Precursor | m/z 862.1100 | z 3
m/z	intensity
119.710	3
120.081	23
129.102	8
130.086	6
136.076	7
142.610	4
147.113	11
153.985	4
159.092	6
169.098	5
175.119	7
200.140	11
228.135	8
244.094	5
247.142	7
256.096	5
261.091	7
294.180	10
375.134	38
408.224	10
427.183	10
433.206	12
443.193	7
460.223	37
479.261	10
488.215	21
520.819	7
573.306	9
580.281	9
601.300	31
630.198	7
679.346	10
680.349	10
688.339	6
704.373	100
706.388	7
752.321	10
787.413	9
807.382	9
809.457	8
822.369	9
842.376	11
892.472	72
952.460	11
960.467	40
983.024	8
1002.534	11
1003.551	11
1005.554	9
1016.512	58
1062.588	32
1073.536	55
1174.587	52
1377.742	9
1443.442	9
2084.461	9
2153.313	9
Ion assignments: 147.113 -> y1, 294.180 -> y2, 408.224 -> y3, 479.261 -> y4, 704.373 -> y6, 1016.512 -> y9, 1073.536 -> y10, 1174.587 -> y11, 261.091 -> b2, 375.134 -> b3, 488.215 -> b4, 601.300 -> b5, 688.339 -> b6, 129.102 -> y1-H2O, 130.086 -> y1-NH3, 842.376 -> b8-H2O, 460.223 -> a4, 573.306 -> a5, 200.140 -> internal NI-CO, 228.135 -> internal NI, 244.094 -> internal EN, 120.081 -> Imm-F
Leading candidate: MENILSGN[+0.9840]PLLNLTGPSQPQANFK
Conf.: 50%
Alternatives: MENILSGNPLLN[+0.9840]LTGPSQPQANFK (35%); MENILSGNPLLNLTGPSQPQANFK via the M+1 peak (15%)
Protein: Spliceosome-associated protein CWC15 homolog (CWC15, Q9P013)
Location: 160-183

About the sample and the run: The specimen is from Homo sapiens. The digesting enzyme was trypsin. Fragmentation | HCD.